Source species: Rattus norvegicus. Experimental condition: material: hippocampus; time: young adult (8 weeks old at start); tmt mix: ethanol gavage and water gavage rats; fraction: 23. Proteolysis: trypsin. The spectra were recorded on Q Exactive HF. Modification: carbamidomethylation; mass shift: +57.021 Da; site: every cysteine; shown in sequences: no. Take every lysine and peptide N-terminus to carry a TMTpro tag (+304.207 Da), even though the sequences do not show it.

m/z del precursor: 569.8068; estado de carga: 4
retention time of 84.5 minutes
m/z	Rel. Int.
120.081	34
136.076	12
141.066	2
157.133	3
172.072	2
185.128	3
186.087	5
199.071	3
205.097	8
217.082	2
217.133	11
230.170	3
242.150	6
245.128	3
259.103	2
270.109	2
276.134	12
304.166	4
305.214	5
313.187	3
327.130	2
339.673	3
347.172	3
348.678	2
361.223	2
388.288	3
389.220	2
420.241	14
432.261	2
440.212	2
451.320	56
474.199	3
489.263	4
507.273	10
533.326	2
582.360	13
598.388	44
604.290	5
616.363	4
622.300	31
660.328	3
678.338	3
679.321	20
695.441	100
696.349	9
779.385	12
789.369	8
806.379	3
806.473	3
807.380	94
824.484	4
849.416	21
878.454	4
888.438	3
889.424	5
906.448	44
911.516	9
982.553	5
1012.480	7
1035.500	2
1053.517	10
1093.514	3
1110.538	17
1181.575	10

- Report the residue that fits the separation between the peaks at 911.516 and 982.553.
  The distance between the peaks is 71.037, which fits the residue mass of alanine (A), 71.037.

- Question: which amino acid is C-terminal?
  K (lysine).

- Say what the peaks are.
  y1 = 451.320 | y2 = 598.388 | y3 = 695.441 | y4 = 824.484 | y5 = 911.516 | y6 = 982.553 | b1 = 420.241 | b2 = 507.273 | b3 = 622.300 | b4 = 679.321 | b5 = 807.380 | b6 = 906.448 | b7 = 1053.517 | b8 = 1110.538 | b9 = 1181.575 | y4-H2O = 806.473 | b2-H2O = 489.263 | b3-H2O = 604.290 | b5-H2O = 789.369 | b6-H2O = 888.438 | b6-NH3 = 889.424 | b7-H2O = 1035.500 | b8-NH3 = 1093.514 | a5 = 779.385 | a6 = 878.454 | internal-AL-CO = 157.133 | internal-AL = 185.128 | internal-GQ = 186.087 | internal-SE-H2O = 199.071 | internal-FG = 205.097 | internal-SE = 217.082 | internal-PF-CO = 217.133 | internal-GAL = 242.150 | internal-PF = 245.128 | internal-FGA = 276.134 | internal-VFG = 304.166 | internal-GALA = 313.187 | internal-FGAL = 389.220 | immonium F = 120.081 | cleaved tag = 305.214

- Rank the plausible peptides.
  DSDGQVFGALASEPFK (99%)

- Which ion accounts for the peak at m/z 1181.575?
  m/z 1181.575 is labelled b9, which refers to the first 9 residues (DSDGQVFGA), charge 1+.

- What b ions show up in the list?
  b1, b2, b3, b4, b5, b6, b7, b8 and b9.